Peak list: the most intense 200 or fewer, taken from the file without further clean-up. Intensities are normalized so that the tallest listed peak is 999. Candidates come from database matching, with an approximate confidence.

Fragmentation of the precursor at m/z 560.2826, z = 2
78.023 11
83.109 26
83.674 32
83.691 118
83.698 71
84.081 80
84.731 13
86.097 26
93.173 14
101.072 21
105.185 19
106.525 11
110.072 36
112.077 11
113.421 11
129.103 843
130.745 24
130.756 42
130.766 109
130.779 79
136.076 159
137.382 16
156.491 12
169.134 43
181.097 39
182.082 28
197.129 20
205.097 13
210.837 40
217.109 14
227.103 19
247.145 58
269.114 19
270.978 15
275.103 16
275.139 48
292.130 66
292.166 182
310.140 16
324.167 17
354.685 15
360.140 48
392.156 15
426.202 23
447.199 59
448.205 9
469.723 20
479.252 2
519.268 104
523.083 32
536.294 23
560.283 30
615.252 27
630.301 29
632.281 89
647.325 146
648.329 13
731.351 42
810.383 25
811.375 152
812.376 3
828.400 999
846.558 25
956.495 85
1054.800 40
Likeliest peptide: YKPVANHQY (99%)
PTMs: none | Molecular formula: C52H74N14O14 | Mass error: -0.2 ppm | Intensity explained: 55% | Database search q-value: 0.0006 | Source protein: General transcription factor IIF subunit 2 (GTF2F2, P13984) | Location: 153-161 | Protein's organism: Homo sapiens
Fragment assignments: y(7) 828.40, b(2) 292.17, immonium Y 136.08, y(7)-NH3 811.38, int. PVANHQ 647.33, int. PVANH 519.27, y(5) 632.28, y(8) 956.50, immonium K-NH3 84.08, y(2)-H2O 292.13, y(3) 447.20, b(2)-NH3 275.14, int. PV-CO 169.13, y(6) 731.35, immonium H 110.07, precursor++ 560.28, y(1) 182.08, y(5)-NH3 615.25, immonium Q 101.07, int. PV 197.13, y(2) 310.14, int. PVANHQ isotope 648.33, y(3) isotope 448.21, y(7)-NH3 isotope 812.38

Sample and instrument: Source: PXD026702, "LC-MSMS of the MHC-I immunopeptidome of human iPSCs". In terms of species, the sample is from Homo sapiens. Sample details: strain: Fibro-iPSC; material: cells; treatment: interferon gamma; dose: 40 ng/mL; time: 72 hours; extract: MHC class I immunoprecipitation (W6/32). These are peptides measured without any protease digest. Acquisition was done on Q Exactive HF.